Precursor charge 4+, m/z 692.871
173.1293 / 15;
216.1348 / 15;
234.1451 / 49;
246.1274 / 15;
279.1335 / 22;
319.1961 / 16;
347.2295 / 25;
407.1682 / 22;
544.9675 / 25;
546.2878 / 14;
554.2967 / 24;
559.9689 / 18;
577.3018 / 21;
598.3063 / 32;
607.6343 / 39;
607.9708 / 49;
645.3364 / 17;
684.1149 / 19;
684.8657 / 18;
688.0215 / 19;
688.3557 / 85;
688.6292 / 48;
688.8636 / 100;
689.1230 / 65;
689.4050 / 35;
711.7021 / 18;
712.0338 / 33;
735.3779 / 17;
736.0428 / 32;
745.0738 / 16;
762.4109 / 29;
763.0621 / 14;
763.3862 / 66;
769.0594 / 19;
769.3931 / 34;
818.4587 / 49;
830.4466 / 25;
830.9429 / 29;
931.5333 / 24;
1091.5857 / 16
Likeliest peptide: QGTHITVVAHSRPVGHC[Carbamidomethyl]LEAATVLSK
ID confidence: 60%
Precursor neutral mass: 2767.455 Da
Fragment matches:
| m/z | ion |
|---|---|
| 688.3557 | precursor-H2O(4+) |
| 234.1451 | y2 |
| 818.4587 | y8 |
| 762.4109 | b15-NH3(2+) |
| 830.9429 | b16-NH3(2+) |
| 347.2295 | y3 |
| 830.4466 | b16-H2O(2+) |
| 931.5333 | y9 |
| 407.1682 | b4-NH3 |
| 559.9689 | b16(3+) |
| 1091.5857 | y10 |
| 216.1348 | y2-H2O |
| 546.2878 | y10(2+) |

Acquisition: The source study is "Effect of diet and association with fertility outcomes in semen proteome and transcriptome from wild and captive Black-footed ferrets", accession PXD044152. Origin (species): Mustela nigripes. Experimental condition: material: semen (pooled by diet group); method: C18 nanoLC 60 min, Orbitrap Exploris 480, data-dependent acquisition. Protease used: trypsin.